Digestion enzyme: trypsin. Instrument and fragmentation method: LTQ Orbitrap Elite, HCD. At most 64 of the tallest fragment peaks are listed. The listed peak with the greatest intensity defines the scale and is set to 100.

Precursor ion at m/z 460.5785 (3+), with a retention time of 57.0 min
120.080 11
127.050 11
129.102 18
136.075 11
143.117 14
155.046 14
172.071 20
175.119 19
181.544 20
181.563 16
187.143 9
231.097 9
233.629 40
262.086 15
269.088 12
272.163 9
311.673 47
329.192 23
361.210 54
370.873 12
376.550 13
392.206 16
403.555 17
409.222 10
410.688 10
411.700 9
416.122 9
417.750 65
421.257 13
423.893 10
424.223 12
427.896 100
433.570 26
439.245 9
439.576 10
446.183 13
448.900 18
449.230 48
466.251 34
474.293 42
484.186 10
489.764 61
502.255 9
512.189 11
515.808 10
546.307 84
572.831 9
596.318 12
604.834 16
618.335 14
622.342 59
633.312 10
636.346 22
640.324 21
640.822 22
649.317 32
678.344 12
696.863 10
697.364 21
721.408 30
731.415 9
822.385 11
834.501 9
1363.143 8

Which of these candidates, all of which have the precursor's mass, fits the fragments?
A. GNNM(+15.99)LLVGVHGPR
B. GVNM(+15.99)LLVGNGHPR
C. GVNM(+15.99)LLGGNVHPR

A fits best.

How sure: 99%
Fragment assignments: b2-NH3+ (155.05), b2+ (172.07), y1+ (175.12), y4++ (233.63), int NM(+15.99) (262.09), b3-NH3+ (269.09), y6++ (311.67), y3+ (329.19), y7++ (361.21), y11+++ (403.56), b4-NH3+ (416.12), y8++ (417.75), precursor-CH4SO+++ (439.25), precursor-CH4SO+++ M+1 (439.58), y4-NH3+ (449.23), y4+ (466.25), y9++ (474.29), y11-CH4SO++ (572.83), y11-NH3++ (596.32), y11++ (604.83), y6+ (622.34), y7+ (721.41), y8+ (834.50)